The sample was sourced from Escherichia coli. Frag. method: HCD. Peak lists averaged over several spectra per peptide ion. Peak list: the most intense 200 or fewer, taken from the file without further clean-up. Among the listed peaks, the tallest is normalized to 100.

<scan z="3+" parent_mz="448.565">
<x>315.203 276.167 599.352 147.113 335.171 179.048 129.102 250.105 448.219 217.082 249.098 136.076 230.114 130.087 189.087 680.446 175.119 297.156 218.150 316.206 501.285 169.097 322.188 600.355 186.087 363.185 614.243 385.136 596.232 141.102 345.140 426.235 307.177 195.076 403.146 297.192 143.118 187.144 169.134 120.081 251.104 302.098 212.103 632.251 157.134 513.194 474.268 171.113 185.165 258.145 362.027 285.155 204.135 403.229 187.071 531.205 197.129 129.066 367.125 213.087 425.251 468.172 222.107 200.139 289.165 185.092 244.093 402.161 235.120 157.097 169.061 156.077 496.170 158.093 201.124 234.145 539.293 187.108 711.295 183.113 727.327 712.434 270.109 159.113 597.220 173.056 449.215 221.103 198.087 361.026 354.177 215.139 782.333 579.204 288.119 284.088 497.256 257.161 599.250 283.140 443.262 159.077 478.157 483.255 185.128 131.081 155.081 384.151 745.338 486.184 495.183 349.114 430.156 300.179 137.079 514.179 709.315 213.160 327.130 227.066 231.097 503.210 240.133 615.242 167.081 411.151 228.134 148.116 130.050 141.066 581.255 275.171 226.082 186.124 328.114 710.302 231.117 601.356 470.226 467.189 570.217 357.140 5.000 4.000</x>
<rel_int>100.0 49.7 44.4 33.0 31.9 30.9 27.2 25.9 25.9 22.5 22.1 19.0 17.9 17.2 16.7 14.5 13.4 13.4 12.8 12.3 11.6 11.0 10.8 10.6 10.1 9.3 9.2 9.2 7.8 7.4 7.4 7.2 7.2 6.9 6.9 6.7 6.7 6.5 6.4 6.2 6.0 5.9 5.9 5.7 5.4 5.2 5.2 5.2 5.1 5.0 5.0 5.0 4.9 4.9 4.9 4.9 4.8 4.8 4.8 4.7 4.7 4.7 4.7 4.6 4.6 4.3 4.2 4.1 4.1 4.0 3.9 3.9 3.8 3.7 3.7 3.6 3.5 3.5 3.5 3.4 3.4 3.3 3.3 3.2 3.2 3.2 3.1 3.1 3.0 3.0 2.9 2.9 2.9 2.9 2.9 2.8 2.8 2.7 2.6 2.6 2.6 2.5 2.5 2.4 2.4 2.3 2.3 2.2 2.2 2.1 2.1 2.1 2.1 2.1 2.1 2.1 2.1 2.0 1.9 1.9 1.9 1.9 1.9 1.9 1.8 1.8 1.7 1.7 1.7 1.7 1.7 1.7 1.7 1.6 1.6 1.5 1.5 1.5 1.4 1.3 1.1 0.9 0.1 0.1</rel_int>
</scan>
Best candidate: TQDGETLVGQPAK, 0.99
Calculated mass: 1342.6729 Da
Intensity explained: 42%
Bond coverage: 10 of 12
From protein: Chaperone protein DnaK (dnaK, P0A6Y8)
Residues: 43-55
Labelled peaks:
129.102,y1-H2O
130.087,y1-NH3
147.113,y1
148.116,y1 13C
200.139,y2-H2O
201.124,y2-NH3
212.103,b2-H2O
213.087,b2-NH3
218.150,y2
230.114,b2
231.117,b2 13C
270.109,int(GET-H2O)
283.140,int(GQP)
284.088,int(DGE-H2O)
285.155,int(VGQ)
288.119,int(GET)
297.156,int(QPA)
297.192,y3-H2O
300.179,y6²⁺
302.098,int(DGE)
315.203,y3
316.206,y3 13C
327.130,b3-H2O
328.114,b3-NH3
345.140,b3
354.177,int(GQPA)
384.151,b4-H2O
385.136,b4-NH3
402.161,b4
403.146,int(DGET)
425.251,y4-H2O
426.235,y4-NH3
430.156,int(QDGE)
443.262,y4
483.255,y5-NH3
503.210,a5
513.194,b5-H2O
514.179,b5-NH3
531.205,b5
599.352,y6
600.355,y6 13C
601.356,y6 13C2
614.243,b6-H2O
615.242,b6-H2O 13C
632.251,b6
712.434,y7
727.327,b7-H2O
745.338,b7